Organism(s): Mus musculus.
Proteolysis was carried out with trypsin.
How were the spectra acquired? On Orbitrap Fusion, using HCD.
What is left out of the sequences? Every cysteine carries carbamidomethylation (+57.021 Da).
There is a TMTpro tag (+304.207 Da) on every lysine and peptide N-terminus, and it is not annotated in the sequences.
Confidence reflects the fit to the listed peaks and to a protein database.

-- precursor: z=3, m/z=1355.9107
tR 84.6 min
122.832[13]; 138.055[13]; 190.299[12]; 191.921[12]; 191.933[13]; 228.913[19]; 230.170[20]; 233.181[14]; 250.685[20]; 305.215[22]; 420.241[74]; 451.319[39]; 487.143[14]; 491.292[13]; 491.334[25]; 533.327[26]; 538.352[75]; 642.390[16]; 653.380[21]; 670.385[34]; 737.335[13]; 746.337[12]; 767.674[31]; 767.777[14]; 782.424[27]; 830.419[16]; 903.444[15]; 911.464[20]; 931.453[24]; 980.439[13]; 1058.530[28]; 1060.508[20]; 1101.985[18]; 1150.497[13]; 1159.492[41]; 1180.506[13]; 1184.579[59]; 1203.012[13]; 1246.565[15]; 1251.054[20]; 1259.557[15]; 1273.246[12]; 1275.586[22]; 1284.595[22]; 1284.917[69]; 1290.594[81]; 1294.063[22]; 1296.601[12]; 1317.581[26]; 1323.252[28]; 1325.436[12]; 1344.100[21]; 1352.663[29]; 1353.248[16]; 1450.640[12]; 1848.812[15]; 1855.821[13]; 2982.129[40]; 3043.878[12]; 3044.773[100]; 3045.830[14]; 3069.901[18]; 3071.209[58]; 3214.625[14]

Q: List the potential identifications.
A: DLHCTESQSEASTEEGHDSLS(+79.97)VGS(+79.97)FEEDSK [98%]

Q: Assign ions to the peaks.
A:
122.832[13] ?; 138.055[13] ?; 190.299[12] ?; 191.921[12] ?; 191.933[13] ?; 228.913[19] ?; 230.170[20] ?; 233.181[14] ?; 250.685[20] ?; 305.215[22] intact tag; 420.241[74] b1; 451.319[39] y1; 487.143[14] ?; 491.292[13] ?; 491.334[25] ?; 533.327[26] b2; 538.352[75] y2; 642.390[16] a3; 653.380[21] y3; 670.385[34] b3; 737.335[13] b10-H2O(2+); 746.337[12] b10(2+); 767.674[31] ?; 767.777[14] ?; 782.424[27] y4; 830.419[16] b4; 903.444[15] ?; 911.464[20] y5; 931.453[24] b5; 980.439[13] y15-H3PO4(2+); 1058.530[28] y6; 1060.508[20] b6; 1101.985[18] b17(2+); 1150.497[13] b18-H2O(2+); 1159.492[41] b18(2+); 1180.506[13] ?; 1184.579[59] y8-H3PO4; 1203.012[13] b19(2+); 1246.565[15] ?; 1251.054[20] b20-NH3(2+); 1259.557[15] b20(2+); 1273.246[12] ?; 1275.586[22] b8; 1284.595[22] ?; 1284.917[69] ?; 1290.594[81] ?; 1294.063[22] b21-H3PO4(2+); 1296.601[12] ?; 1317.581[26] ?; 1323.252[28] parent-H3PO4(3+); 1325.436[12] ?; 1344.100[21] ?; 1352.663[29] ?; 1353.248[16] ?; 1450.640[12] y10-H3PO4; 1848.812[15] ?; 1855.821[13] ?; 2982.129[40] ?; 3043.878[12] ?; 3044.773[100] ?; 3045.830[14] ?; 3069.901[18] ?; 3071.209[58] ?; 3214.625[14] ?